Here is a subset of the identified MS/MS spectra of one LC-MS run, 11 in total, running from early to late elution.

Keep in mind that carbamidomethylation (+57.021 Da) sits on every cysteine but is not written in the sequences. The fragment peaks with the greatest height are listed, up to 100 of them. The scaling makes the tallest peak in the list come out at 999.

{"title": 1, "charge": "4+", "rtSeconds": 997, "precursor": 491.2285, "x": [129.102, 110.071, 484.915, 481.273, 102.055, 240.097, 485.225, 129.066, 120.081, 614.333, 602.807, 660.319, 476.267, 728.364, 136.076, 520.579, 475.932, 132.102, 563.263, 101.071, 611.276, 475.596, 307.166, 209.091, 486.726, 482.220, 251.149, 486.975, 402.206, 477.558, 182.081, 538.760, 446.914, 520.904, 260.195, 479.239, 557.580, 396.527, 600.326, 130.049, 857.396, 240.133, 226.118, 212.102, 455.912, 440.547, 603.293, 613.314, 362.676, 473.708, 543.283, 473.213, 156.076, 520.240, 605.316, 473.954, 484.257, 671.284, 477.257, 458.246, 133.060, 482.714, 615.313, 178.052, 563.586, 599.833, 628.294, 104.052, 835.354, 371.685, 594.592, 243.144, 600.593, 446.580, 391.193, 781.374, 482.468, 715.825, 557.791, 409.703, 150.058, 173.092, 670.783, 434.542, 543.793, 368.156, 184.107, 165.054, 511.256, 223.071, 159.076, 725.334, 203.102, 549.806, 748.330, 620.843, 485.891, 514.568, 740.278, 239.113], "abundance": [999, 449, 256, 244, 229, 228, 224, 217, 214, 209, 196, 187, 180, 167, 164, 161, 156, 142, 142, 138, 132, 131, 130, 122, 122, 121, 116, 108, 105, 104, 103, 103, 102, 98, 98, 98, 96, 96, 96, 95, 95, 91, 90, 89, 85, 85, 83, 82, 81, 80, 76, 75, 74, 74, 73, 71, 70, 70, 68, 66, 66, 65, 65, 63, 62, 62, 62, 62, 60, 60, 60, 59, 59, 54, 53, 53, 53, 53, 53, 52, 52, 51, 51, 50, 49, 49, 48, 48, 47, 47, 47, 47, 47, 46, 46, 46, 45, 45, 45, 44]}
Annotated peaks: y_1 at 182.08; y_5 at 611.28; y_6 at 748.33; y_7 at 835.35; y_8^2 at 482.22; y_9^2 at 538.76; y_10^2 at 602.81; y_10^3 at 402.21; y_11^2 at 660.32; y_11^3 at 440.55; y_8-H2O^2 at 473.21; y_8-NH3^2 at 473.71; y_12-H2O^2 at 715.83; b_2-H2O at 239.11; b_2-NH3 at 240.10; b_3-H2O at 368.16; b_6-H2O at 740.28; a_1 at 101.07; precursor-H2O^4 at 486.73; precursor-NH3^4 at 486.98; imm E at 102.06; imm H at 110.07; imm Y at 136.08
Possible peptides:
- QQEQEN[+0.9840]KIQSHSRGEY | 85%
- another sequence or form | 15%
Error: -1.3 ppm
Order not fixed by the main ion series: Q1-E5, S12-E15

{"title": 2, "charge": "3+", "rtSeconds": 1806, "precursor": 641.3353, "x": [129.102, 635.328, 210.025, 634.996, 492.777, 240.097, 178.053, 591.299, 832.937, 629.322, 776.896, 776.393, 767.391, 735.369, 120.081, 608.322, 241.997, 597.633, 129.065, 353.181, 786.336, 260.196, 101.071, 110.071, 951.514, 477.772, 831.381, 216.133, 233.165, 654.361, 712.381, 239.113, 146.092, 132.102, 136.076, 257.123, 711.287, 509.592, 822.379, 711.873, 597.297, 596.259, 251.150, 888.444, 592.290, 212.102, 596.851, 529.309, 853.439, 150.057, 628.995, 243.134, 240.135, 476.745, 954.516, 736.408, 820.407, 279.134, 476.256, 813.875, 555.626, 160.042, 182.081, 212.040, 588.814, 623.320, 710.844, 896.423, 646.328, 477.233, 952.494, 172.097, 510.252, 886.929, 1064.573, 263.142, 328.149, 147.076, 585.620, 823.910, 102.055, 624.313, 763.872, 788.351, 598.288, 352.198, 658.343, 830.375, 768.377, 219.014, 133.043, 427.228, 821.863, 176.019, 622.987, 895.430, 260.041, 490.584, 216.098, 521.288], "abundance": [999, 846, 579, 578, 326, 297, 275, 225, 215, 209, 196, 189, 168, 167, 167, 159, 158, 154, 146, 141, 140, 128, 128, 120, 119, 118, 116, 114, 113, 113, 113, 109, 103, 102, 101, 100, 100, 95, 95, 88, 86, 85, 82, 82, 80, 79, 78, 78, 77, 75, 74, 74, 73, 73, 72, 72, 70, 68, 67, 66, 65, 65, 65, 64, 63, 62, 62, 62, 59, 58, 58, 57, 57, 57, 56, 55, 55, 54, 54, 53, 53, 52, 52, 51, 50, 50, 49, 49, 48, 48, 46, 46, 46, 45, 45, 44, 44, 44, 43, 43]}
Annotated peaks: y_1 at 132.10; y_2 at 260.20; y_5 at 521.29; y_6 at 608.32; y_7 at 736.41; y_9 at 951.51; y_9^2 at 476.26; y_10 at 1064.57; y_11^2 at 596.85; y_12^2 at 654.36; y_13^2 at 711.87; y_14^2 at 776.39; y_15^2 at 832.94; y_15^3 at 555.63; b_2 at 257.12; y_6-NH3 at 591.30; y_14-H2O^2 at 767.39; y_16-NH3^2 at 888.44; b_2-H2O at 239.11; b_2-NH3 at 240.10; b_3-H2O at 352.20; b_3-NH3 at 353.18; b_5-H2O at 596.26; b_6-H2O at 711.29; b_8-H2O^2 at 476.75; b_8-NH3^2 at 477.23; b_13-H2O^2 at 735.37; b_16-NH3^2 at 886.93; a_1 at 101.07; precursor-H2O^3 at 635.00; precursor-NH3^3 at 635.33; imm E at 102.06; y_14^2 13C at 776.90
Possible peptides:
- QQLEDDKLSQKSSSSKL as its M+1 isotope | 99%
Order not fixed by the main ion series: S9-Q10

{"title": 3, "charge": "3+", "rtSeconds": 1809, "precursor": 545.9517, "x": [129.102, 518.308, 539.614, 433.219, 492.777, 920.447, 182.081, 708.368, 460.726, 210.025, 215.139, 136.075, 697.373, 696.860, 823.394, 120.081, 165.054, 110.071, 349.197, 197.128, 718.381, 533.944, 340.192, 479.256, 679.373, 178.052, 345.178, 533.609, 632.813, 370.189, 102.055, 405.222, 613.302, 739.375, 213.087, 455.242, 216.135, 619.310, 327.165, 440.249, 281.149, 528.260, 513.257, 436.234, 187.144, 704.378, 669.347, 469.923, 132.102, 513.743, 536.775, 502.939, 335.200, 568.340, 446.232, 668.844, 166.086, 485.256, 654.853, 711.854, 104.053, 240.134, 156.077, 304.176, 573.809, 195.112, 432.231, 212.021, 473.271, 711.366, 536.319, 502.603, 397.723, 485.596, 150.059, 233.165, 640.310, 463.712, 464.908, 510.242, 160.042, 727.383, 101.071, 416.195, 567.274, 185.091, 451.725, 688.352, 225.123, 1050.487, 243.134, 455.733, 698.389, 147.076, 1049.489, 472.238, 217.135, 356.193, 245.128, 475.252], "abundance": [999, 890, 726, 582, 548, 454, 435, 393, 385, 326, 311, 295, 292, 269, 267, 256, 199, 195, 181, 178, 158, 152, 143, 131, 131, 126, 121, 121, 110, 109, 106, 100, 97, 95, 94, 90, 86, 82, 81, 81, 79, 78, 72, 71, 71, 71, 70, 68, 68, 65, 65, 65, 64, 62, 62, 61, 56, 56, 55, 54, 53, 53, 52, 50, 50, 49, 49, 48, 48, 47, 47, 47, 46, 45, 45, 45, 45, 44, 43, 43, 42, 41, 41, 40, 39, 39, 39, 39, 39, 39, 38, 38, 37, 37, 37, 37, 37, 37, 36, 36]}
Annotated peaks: y_1 at 182.08; y_2 at 281.15; y_4 at 536.32; y_6 at 708.37; y_7 at 823.39; y_8 at 920.45; y_8^2 at 460.73; y_9 at 1049.49; y_11^2 at 632.81; y_12^2 at 696.86; y_12^3 at 464.91; y_13^3 at 502.60; b_2 at 243.13; b_13^2 at 727.38; y_4-H2O at 518.31; y_8-H2O^2 at 451.73; y_12-NH3^2 at 688.35; b_2-H2O at 225.12; b_4-H2O at 440.25; b_5-H2O at 568.34; b_6-H2O^2 at 349.20; b_7-H2O^2 at 397.72; b_8-H2O^2 at 455.24; b_8-NH3^2 at 455.73; b_11-H2O^2 at 619.31; b_12-H2O^2 at 668.84; b_13-H2O^2 at 718.38; a_1 at 102.06; a_2 at 215.14; precursor-H2O^3 at 539.61; int(SKE-H2O) at 327.17; int(SKE) at 345.18; int(KSKE) at 473.27; imm Y at 136.08; y_13^3 13C at 502.94; b_12-H2O^2 13C at 669.35; y_9 13C at 1050.49
Possible peptides:
- ELKSKEPDGDRVVY as its M+1 isotope | 99%
Order not fixed by the main ion series: S4-K5, G9-D10, R11-V12

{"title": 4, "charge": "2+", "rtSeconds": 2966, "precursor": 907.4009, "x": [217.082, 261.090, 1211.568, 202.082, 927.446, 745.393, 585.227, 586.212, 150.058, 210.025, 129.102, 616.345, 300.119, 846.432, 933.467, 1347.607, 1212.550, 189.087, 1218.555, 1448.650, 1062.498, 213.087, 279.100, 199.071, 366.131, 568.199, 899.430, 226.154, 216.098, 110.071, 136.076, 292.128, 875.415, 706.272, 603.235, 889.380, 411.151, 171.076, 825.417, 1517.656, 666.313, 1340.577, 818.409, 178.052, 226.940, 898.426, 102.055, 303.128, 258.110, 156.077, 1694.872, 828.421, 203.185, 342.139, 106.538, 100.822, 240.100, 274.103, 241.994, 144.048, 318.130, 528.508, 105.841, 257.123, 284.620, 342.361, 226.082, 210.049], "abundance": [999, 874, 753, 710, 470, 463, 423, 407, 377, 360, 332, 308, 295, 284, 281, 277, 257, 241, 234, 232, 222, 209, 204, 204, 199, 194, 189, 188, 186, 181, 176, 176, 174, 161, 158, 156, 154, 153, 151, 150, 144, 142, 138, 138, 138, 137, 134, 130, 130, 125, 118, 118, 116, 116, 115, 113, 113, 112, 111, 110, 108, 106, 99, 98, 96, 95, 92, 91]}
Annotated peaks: y_1 at 150.06; y_2 at 279.10; y_3 at 366.13; y_10 at 1211.57; b_2 at 202.08; b_3 at 303.13; b_7 at 603.24; b_10 at 927.45; b_12 at 1218.56; b_13 at 1347.61; b_14 at 1448.65; y_2-H2O at 261.09; y_6-H2O at 706.27; b_4-H2O at 342.14; b_7-H2O at 585.23; b_7-NH3 at 586.21; int(TGD) at 274.10; int(ETS-H2O) at 300.12; int(ETS) at 318.13; int(PKVYQ) at 616.35; imm E at 102.06; imm Y at 136.08
Possible peptides:
- SNTGDGAPKVYQETSEM | 99%
Error: +2.0 ppm
Peptide ends: one end was not made by the enzyme
Order not fixed by the main ion series: S1-N2, G4-A7, P8-V10, Y11-Q12

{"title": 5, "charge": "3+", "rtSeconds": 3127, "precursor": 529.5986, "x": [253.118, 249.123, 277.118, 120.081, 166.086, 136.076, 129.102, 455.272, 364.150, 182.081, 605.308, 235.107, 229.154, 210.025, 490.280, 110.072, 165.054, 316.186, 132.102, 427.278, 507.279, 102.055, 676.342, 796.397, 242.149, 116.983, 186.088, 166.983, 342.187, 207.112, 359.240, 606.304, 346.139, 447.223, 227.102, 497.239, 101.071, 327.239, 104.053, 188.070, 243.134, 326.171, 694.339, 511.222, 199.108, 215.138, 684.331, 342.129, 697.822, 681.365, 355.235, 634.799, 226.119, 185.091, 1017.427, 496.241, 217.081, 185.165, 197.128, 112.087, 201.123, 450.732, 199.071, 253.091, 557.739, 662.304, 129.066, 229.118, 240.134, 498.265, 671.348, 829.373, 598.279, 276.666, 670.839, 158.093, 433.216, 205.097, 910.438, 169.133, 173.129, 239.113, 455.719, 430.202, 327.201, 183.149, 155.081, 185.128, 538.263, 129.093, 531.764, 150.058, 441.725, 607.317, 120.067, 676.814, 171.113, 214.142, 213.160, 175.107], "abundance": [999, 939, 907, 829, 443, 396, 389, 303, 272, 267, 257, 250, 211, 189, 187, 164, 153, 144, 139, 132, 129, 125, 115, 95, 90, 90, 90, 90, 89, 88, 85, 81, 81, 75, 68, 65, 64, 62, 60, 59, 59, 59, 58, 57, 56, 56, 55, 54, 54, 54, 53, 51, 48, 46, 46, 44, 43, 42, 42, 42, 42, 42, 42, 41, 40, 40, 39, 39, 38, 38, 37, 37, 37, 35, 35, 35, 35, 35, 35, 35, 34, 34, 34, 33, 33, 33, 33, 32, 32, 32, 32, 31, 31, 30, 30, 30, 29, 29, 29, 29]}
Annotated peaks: y_1 at 132.10; y_3 at 359.24; y_4 at 490.28; y_5 at 605.31; y_6 at 676.34; b_3 at 342.19; b_4 at 455.27; b_5^2 at 276.67; b_6 at 681.37; b_7 at 796.40; b_8 at 910.44; b_8^2 at 455.72; y_9-NH3 at 1017.43; y_10-NH3^2 at 557.74; a_4 at 427.28; imm E at 102.06; imm M at 104.05; imm R-NH3 at 112.09
Possible peptides:
- ARNIPEDNADMARL as its M+1 isotope | 90%
Order not fixed by the main ion series: A1-N3, A12-R13

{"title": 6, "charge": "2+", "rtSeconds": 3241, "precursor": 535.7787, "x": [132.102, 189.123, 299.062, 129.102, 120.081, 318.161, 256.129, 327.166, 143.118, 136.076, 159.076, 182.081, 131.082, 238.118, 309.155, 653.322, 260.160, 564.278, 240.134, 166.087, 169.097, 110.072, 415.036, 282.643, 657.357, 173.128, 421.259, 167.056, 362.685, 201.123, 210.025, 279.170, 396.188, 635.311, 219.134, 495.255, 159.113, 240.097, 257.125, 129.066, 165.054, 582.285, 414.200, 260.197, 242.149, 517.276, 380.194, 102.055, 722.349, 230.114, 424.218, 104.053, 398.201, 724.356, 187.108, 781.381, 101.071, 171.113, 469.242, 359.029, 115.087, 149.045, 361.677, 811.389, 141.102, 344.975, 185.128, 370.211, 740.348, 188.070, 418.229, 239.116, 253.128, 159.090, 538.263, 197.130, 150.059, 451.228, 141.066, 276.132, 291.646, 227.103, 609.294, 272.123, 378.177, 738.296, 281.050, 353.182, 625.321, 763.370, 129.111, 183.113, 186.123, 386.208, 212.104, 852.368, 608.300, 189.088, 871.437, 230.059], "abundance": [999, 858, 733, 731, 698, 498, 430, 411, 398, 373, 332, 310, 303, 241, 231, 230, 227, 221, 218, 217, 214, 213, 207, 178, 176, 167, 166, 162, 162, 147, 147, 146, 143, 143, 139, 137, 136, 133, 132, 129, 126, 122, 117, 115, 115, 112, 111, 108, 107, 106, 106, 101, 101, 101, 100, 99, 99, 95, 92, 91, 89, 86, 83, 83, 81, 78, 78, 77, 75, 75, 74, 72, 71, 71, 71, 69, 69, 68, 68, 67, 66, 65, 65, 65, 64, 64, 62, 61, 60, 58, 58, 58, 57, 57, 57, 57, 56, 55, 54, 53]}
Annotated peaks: y_1 at 132.10; y_2 at 189.12; y_3 at 260.16; y_5 at 418.23; y_8 at 657.36; b_2 at 159.08; b_3 at 256.13; b_4 at 327.17; b_5 at 414.20; b_7 at 582.29; b_8 at 653.32; b_10 at 811.39; y_2-H2O at 171.11; y_3-H2O at 242.15; b_2-H2O at 141.07; b_3-H2O at 238.12; b_4-H2O at 309.16; b_5-H2O at 396.19; b_7-H2O at 564.28; b_8-H2O at 635.31; b_9-H2O at 722.35; a_2 at 131.08; int(AAS-H2O) at 212.10; int(AAS) at 230.11; int(APA) at 240.13; int(PASP) at 353.18; int(PAASA) at 398.20; int(PASPA) at 424.22; int(PAASAA) at 469.24; int(PASPAA) at 495.26
Possible peptides:
- SAPASPAASAAGL | 99%
Error: +2.3 ppm
Peptide ends: one end was not made by the enzyme
Order not fixed by the main ion series: S1-A2, P6-A7, S9-A10

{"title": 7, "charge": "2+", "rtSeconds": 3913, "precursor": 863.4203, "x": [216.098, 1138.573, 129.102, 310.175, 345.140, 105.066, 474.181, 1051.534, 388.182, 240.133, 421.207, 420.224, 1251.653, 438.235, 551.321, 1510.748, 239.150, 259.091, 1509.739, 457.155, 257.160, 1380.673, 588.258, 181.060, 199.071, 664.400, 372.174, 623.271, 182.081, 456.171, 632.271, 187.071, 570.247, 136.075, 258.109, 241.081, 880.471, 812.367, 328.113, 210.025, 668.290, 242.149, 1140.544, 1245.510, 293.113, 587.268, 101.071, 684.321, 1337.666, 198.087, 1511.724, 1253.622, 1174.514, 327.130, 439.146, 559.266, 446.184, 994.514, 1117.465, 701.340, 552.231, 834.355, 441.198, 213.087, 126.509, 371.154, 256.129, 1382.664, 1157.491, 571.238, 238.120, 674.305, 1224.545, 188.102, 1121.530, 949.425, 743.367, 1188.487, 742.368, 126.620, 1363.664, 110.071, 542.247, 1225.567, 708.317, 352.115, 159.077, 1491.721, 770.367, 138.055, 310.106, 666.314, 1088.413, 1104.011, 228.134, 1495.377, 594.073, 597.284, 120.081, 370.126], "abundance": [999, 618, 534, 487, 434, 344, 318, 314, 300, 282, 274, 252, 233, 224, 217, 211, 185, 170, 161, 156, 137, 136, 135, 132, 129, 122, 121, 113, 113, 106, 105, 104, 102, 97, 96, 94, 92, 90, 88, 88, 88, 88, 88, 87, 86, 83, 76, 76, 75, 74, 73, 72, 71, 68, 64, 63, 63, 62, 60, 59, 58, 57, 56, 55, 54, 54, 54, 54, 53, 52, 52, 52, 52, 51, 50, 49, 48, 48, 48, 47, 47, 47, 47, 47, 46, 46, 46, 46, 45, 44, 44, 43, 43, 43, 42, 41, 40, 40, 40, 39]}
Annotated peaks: y_1 at 182.08; y_2 at 310.18; y_3 at 438.24; y_4 at 551.32; y_5 at 664.40; y_7 at 880.47; y_8 at 994.51; y_9 at 1051.53; y_10 at 1138.57; y_11 at 1251.65; y_13 at 1509.74; b_2 at 216.10; b_3 at 345.14; b_4 at 474.18; b_5 at 587.27; b_6 at 674.31; b_11 at 1174.51; y_3-H2O at 420.22; y_3-NH3 at 421.21; y_10-NH3 at 1121.53; y_12-NH3 at 1363.66; y_13-H2O at 1491.72; b_2-H2O at 198.09; b_2-NH3 at 199.07; b_3-H2O at 327.13; b_3-NH3 at 328.11; b_4-H2O at 456.17; b_4-NH3 at 457.16; b_5-NH3 at 570.25; b_11-NH3 at 1157.49; a_2 at 188.10; a_4 at 446.18; int(EE-H2O) at 241.08; int(IQ) at 242.15; int(QK) at 257.16; int(QE) at 258.11; int(EE) at 259.09; int(EEL) at 372.17; imm Q at 101.07; imm Y at 136.08; y_13 13C at 1510.75
Possible peptides:
- SQEELSGNSELIQKY as its M+1 isotope | 99%
Order not fixed by the main ion series: S1-Q2, S9-E10

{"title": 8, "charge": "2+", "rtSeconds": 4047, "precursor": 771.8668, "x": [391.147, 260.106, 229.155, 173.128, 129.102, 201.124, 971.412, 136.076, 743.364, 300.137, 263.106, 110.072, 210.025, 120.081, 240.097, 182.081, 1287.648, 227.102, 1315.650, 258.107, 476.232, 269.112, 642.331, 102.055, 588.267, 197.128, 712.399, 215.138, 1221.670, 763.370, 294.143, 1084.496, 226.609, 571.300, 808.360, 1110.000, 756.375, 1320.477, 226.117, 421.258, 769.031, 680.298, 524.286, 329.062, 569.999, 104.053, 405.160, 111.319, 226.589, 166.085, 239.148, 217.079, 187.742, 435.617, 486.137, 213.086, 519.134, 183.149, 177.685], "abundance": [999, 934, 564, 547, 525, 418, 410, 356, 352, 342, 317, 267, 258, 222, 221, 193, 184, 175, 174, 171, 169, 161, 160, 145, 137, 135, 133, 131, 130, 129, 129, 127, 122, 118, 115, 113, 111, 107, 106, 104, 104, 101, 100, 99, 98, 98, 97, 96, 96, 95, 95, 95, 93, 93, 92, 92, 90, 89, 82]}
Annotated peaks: y_1 at 166.09; y_2 at 294.14; y_5 at 680.30; y_6 at 808.36; y_7 at 971.41; y_8 at 1084.50; b_2 at 201.12; b_5 at 571.30; a_2 at 173.13; imm E at 102.06; imm F at 120.08; imm Y at 136.08
Possible peptides:
- TVEQIYQDRDQF as its M+1 isotope | 99%
Order not fixed by the main ion series: T1-V2, E3-Q4, D8-D10

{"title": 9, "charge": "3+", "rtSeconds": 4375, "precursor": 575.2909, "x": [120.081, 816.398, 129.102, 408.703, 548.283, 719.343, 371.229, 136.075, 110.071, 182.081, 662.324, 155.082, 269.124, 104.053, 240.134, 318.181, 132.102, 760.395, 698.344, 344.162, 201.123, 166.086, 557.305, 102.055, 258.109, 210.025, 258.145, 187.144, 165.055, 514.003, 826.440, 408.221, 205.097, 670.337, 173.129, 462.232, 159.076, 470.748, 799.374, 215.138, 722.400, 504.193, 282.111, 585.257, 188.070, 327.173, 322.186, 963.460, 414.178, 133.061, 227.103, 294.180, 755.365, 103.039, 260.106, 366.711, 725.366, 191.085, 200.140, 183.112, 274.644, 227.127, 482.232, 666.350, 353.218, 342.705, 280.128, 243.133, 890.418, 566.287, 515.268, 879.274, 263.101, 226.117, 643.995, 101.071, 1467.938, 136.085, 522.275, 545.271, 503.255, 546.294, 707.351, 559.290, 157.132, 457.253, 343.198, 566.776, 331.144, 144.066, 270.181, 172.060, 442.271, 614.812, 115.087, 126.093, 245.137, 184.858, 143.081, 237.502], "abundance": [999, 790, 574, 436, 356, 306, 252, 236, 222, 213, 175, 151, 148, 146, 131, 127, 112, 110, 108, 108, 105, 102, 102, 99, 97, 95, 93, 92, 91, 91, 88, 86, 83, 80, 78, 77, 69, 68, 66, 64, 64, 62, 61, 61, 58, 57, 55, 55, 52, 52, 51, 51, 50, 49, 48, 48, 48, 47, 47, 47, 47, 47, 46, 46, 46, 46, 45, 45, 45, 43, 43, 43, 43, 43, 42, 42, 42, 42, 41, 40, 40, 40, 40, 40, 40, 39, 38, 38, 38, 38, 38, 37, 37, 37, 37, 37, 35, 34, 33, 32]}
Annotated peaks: y_1 at 166.09; y_2 at 322.19; y_3^2 at 226.12; y_4 at 548.28; y_4^2 at 274.64; y_5 at 662.32; y_6 at 719.34; y_7 at 816.40; y_7^2 at 408.70; y_8 at 963.46; y_8^2 at 482.23; b_2 at 201.12; b_7 at 760.40; y_7-NH3 at 799.37; b_2-H2O at 183.11; b_10-H2O^2 at 522.28; a_2 at 173.13; int(PGN) at 269.12; imm E at 102.06; imm M at 104.05; imm F at 120.08
Possible peptides:
- VTKNVSMFPGNPERF as its M+1 isotope | 95%
Order not fixed by the main ion series: V1-T2, K3-M7

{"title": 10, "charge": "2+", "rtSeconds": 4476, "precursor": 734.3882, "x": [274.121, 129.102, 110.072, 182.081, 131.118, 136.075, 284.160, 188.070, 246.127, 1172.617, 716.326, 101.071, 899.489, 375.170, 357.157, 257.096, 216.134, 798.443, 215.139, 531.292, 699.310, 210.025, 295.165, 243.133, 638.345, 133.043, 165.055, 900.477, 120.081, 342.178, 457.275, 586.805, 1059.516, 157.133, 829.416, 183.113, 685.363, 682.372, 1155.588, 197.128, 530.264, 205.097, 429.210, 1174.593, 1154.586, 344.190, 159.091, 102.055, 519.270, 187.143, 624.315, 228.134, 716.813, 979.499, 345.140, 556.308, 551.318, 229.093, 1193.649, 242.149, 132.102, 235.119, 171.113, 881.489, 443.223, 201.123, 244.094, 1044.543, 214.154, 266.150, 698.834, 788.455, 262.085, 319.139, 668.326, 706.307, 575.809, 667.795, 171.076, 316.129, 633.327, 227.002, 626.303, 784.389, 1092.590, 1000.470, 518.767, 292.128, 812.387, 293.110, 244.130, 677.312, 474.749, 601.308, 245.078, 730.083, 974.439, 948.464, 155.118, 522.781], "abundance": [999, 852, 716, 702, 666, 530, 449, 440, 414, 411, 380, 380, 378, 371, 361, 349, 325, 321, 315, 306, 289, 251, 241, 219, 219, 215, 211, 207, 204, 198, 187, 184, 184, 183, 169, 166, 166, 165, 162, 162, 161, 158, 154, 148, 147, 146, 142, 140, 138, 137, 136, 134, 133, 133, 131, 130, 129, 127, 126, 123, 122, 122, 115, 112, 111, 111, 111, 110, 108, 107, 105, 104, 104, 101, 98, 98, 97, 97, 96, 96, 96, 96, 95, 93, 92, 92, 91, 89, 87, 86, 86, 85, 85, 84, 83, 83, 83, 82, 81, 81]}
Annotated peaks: y_1 at 182.08; y_2 at 295.17; y_4 at 551.32; y_5 at 638.35; y_9 at 1092.59; y_10 at 1193.65; b_2 at 274.12; b_3 at 375.17; b_6 at 716.33; b_7 at 829.42; b_9 at 1044.54; b_9^2 at 522.78; b_10 at 1172.62; b_10^2 at 586.81; b_3-H2O at 357.16; b_6-NH3 at 699.31; b_7-NH3 at 812.39; b_10-H2O at 1154.59; b_10-NH3 at 1155.59; a_2 at 246.13; int(INN) at 342.18; int(SKQ) at 344.19; int(NNIS) at 429.21; int(TINN) at 443.22; int(ISKQ) at 457.28; imm Q at 101.07; imm C(cam) at 133.04; imm Y at 136.08
Possible peptides:
- ICTINNISKQIY as its M+1 isotope | 99%
Order not fixed by the main ion series: I1-C2, I4-N6

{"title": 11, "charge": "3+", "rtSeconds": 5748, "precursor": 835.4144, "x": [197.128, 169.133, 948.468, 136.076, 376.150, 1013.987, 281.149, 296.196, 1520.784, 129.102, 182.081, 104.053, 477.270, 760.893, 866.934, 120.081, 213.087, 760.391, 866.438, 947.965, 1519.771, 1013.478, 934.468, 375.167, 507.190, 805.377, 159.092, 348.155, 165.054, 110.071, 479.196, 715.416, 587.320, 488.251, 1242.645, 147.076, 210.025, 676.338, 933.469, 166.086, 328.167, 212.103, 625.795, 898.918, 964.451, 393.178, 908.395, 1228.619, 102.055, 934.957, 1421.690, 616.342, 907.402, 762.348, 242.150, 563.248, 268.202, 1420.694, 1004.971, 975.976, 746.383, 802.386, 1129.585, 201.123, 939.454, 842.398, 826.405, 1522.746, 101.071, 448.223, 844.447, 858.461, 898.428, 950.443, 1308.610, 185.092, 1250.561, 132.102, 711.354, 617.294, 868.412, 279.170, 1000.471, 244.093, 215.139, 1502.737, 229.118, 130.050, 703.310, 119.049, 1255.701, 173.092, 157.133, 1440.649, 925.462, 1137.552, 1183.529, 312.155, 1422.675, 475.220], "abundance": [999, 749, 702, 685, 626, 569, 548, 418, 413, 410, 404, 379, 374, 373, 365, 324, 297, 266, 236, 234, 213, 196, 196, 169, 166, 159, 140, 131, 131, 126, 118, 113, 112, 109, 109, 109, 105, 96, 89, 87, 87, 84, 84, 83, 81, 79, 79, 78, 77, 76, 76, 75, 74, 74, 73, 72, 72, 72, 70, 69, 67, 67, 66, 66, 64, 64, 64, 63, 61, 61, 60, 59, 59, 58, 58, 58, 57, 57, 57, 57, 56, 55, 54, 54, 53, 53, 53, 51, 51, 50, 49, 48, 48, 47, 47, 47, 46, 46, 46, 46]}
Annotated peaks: y_1 at 182.08; y_2 at 281.15; y_4 at 477.27; b_3^2 at 159.09; b_4 at 448.22; b_5 at 563.25; b_6 at 676.34; b_7 at 805.38; b_8 at 933.47; b_12 at 1420.69; b_13 at 1519.77; b_13^2 at 760.39; b_15^2 at 866.44; b_16^2 at 947.97; b_17^2 at 1013.48; b_13-NH3 at 1502.74; b_16-NH3^2 at 939.45; b_17-NH3^2 at 1004.97; int(PVV) at 296.20; int(VPD) at 312.16; int(MPV) at 328.17; int(KMD) at 375.17; int(PDY) at 376.15; int(VPDY) at 475.22; int(KMDL) at 488.25; int(PDYM) at 507.19; int(PNYIV) at 587.32; int(PDYMPV) at 703.31; imm E at 102.06; imm M at 104.05; imm Y at 136.08; b_13^2 13C at 760.89; b_15^2 13C at 866.93; b_8 13C at 934.47; b_16^2 13C at 948.47; b_17^2 13C at 1013.99; b_12 13C at 1421.69; b_13 13C at 1520.78
Possible peptides:
- TSKMDLEKPNYIVPDYMPVVY as its M+2 isotope | 90%
- TSKMDLEKPN[+0.9840]YIVPDYMPVVY as its M+1 isotope | 5%
The 1 Da shift has two readings: isotope or deamidation.
Order not fixed by the main ion series: T1-K3, P9-I12, P14-D15, P18-V19

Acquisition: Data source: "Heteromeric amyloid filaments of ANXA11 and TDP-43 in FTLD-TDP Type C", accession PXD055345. Organism: Homo sapiens. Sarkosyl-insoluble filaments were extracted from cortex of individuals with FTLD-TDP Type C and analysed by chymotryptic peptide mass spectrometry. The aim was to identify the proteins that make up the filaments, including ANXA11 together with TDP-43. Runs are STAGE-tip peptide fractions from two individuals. Digestion of the proteins employed chymotrypsin. Instrument used: Q Exactive Plus. Fragmentation used: HCD.